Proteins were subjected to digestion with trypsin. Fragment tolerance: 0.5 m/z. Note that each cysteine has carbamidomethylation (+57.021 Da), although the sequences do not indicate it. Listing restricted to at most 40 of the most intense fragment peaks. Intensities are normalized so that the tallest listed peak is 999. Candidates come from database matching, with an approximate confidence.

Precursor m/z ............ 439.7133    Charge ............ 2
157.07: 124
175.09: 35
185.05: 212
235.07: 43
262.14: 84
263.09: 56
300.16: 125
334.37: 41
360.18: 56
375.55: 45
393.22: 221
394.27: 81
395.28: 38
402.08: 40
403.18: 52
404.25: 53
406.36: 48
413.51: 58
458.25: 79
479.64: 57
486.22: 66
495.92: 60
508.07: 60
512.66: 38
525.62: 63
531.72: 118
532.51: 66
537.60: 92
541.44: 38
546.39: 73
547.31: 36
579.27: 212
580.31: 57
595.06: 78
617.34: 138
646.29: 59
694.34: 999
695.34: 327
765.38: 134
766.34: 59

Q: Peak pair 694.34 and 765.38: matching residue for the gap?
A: A residue mass of 71.04, that of alanine (A), matches the observed gap of 71.04.

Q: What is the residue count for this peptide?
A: Residue count: 7.

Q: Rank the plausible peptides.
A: LADWMSR
Confidence: 99%

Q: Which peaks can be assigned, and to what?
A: 157.07 [y1-H2O or a2], 175.09 [y1], 185.05 [b2], 262.14 [y2], 300.16 [b3], 393.22 [y3], 394.27 [y3 M+1], 458.25 [a4], 486.22 [b4], 579.27 [y4], 580.31 [y4 M+1], 617.34 [b5], 694.34 [y5], 695.34 [y5 M+1], 765.38 [y6], 766.34 [y6 M+1]

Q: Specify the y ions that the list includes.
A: y1, y2, y3, y4, y5 and y6.

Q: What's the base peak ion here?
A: m/z: 694.34 | Ion: y5 | Description: the last 5 residues (DWMSR), charge 1+